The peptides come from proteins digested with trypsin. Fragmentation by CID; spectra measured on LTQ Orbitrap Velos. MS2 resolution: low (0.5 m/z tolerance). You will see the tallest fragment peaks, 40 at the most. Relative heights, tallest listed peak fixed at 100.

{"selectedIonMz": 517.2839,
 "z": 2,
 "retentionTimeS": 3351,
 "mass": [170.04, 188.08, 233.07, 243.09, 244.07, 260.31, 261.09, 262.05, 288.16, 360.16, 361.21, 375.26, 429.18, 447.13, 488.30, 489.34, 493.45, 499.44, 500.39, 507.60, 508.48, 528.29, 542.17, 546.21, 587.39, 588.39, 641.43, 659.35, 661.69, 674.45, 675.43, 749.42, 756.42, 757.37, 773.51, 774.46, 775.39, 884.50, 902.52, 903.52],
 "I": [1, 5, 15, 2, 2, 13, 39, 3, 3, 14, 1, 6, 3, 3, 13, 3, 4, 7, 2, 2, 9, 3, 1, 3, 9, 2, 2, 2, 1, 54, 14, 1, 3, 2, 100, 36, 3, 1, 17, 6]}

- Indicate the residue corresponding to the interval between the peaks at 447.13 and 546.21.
  The spacing comes out at 99.08. That corresponds to valine (V), residue mass 99.07.

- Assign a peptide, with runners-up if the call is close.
  MEVSVLDIK
Estimated confidence: 99%

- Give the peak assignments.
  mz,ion
773.51,y7
674.45,y6
261.09,b2
902.52,y8
233.07,a2
675.43,y6 isotope
360.16,b3
260.31,y2
488.30,y4
587.39,y5
508.48,parent-H2O++
375.26,y3
903.52,y8 isotope
429.18,b4-H2O
447.13,b4
528.29,b5-H2O
546.21,b5
489.34,y4 isotope
243.09,b2-H2O
659.35,b6
588.39,y5 isotope
361.21,b3 isotope
884.50,y8-H2O